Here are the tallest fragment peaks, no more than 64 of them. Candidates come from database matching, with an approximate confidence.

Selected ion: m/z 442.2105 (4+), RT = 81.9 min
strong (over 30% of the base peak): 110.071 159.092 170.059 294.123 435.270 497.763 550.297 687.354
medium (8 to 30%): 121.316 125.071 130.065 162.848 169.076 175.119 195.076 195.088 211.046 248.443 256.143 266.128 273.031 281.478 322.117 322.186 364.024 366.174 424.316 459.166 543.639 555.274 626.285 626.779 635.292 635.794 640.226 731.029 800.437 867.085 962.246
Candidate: NPWVC(+57.02)DGHLHDLFR 99%
Modifications: carbamidomethylation on C5
Formula: C79H112N24O21S
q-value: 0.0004
Order taken from the database: N1-V4, G7-H8
Ions assigned:
110.071,imm H
159.092,imm W
175.119,y1
195.076,b2-NH3
195.088,int. GH
322.186,y2
366.174,int. LHD
435.270,y3
497.763,y8^2
550.297,y4
555.274,y9^2
626.285,y10-H2O^2
626.779,y10-NH3^2
635.292,y10^2
635.794,y10^2 iso1
687.354,y5
800.437,y6

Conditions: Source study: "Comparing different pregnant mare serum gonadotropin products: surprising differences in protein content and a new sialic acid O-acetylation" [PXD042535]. Sample: Equus caballus. The study compares the protein composition and the site-specific N-glycosylation of four commercial pregnant mare serum gonadotropin (equine chorionic gonadotropin) products by proteomics. Each product is one run, analysed for protein identification and glycopeptides. Experimental condition: material: pregnant mare serum gonadotropin product; product: company D. Protein digestion was performed with trypsin. Acquired on Q Exactive.